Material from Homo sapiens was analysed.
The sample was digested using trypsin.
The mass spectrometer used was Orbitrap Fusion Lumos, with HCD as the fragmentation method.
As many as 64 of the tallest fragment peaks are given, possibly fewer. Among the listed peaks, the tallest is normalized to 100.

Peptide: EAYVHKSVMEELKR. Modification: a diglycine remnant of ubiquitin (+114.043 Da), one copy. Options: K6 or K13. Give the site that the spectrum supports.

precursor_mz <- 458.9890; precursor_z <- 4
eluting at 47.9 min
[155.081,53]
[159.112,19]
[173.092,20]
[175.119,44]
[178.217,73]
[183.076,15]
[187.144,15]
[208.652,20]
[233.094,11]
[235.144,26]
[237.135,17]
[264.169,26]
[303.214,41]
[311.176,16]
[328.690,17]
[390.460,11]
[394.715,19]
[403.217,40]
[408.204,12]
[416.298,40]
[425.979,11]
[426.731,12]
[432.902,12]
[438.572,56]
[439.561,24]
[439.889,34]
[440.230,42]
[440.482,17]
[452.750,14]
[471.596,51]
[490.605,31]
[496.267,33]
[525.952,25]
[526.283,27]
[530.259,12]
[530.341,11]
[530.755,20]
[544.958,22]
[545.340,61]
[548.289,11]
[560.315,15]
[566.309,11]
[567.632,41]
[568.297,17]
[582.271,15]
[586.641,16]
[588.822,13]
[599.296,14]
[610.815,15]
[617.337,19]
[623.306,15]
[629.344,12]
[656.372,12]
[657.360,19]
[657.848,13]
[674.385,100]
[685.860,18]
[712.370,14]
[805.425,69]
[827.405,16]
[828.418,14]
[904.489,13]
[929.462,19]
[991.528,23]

Site = K6; peptide = EAYVHK[GG]SVMEELKR. K6 accounts for y4 at 545.340, y5 at 674.385 and y6 at 805.425, which K13 cannot do.

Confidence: confident, 99%
Ion assignments:
a2	173.09
y1	175.12
b2-H2O	183.08
y3^2+	208.65
int. VH	237.14
y4-H2O^2+	264.17
y2	303.21
y5-H2O^2+	328.69
y6^2+	403.22
y3	416.30
y13^4+	426.73
y7^2+	452.75
y11^3+	490.61
y8^2+	496.27
y12^3+	544.96
y4	545.34
int. VHK[GG]S	566.31
b5-H2O	582.27
y9^2+	617.34
y5-H2O	656.37
y5-NH3	657.36
y5	674.39
y10^2+	685.86
y6	805.43
y7	904.49
b7	929.46
y8	991.53